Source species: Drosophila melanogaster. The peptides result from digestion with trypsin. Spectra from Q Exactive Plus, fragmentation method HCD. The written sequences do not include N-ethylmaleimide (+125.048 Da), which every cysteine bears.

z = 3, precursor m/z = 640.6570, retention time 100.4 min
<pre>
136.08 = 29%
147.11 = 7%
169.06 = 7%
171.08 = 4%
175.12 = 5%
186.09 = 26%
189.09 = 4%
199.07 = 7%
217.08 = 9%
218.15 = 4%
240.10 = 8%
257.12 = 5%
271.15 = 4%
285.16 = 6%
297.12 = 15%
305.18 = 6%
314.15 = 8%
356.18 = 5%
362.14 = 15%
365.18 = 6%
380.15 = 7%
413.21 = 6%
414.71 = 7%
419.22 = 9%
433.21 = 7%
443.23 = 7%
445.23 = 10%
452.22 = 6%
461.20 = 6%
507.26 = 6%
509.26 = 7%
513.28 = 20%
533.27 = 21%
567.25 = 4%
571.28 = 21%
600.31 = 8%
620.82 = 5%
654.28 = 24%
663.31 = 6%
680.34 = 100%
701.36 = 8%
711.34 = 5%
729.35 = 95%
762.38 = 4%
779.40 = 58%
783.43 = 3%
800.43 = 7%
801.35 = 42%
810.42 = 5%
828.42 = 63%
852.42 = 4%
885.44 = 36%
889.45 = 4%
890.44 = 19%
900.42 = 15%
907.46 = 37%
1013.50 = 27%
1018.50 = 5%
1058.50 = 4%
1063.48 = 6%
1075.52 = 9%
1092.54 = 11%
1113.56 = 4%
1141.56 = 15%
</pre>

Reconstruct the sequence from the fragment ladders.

For the precursor at m/z 640.6570 in charge state 3+, the neutral mass is 1918.949 Da.

y series (read from the C-terminus; start 19.018, water plus a proton):
y1 147.11: +128.09 = K
y2 218.15: +71.04 = A
y3 305.18: +87.03 = S
y4 419.22: +114.04 = N
y5 533.27: +114.05 = N
y6 680.34: +147.07 = F
y7 779.40: +99.06 = V
y8 907.46: +128.06 = Q
y10 1092.54: +185.08 = a gap that could be A + N, or G + Q
Last y -> MH+ (whole peptide): 827.42 = a gap (residues unknown)

b ladder, read from the N-terminal end, beginning with a proton (1.007):
b2 271.15: +270.14 = a gap that could be N + R
b4 513.28: +242.13 = a gap that could be E + L/I, or K + N
b5 600.31: +87.03 = S
b6 729.35: +129.04 = E
b7 828.42: +99.07 = V
b8 885.44: +57.02 = G
b9 1013.50: +128.06 = Q
b10 1141.56: +128.06 = Q

That gives <gap 270.14><gap 242.13>SEVGQQVFNNSAK; these steps do not settle the rest.

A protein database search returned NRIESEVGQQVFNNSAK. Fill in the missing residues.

The gap of 270.14 is NR, calculated 270.144.
The gap of 242.13 is IE, calculated 242.127.
The peptide's calculated mass is 1918.950 Da.

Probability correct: 99%
Peak annotations:
* 147.11 = y(1)
* 218.15 = y(2)
* 305.18 = y(3)
* 419.22 = y(4)
* 533.27 = y(5)
* 680.34 = y(6)
* 779.40 = y(7)
* 907.46 = y(8)
* 1092.54 = y(10)
* 271.15 = b(2)
* 513.28 = b(4)
* 600.31 = b(5)
* 729.35 = b(6)
* 365.18 = b(6)^2
* 828.42 = b(7)
* 414.71 = b(7)^2
* 885.44 = b(8)
* 443.23 = b(8)^2
* 1013.50 = b(9)
* 507.26 = b(9)^2
* 1141.56 = b(10)
* 571.28 = b(10)^2
* 620.82 = b(11)^2
* 663.31 = y(6)-17
* 762.38 = y(7)-17
* 889.45 = y(8)-18
* 890.44 = y(8)-17
* 445.23 = y(8)-18^2
* 1018.50 = y(9)-17
* 509.26 = y(9)-18^2
* 1075.52 = y(10)-17
* 711.34 = b(6)-18
* 356.18 = b(6)-18^2
* 810.42 = b(7)-18
* 701.36 = a(6)
* 800.43 = a(7)
* 1113.56 = a(10)
* 186.09 = int GQ
* 189.09 = int ES-28
* 199.07 = int ES-18
* 217.08 = int ES
* 257.12 = int QQ
* 285.16 = int VGQ
* 314.15 = int GQQ
* 413.21 = int VGQQ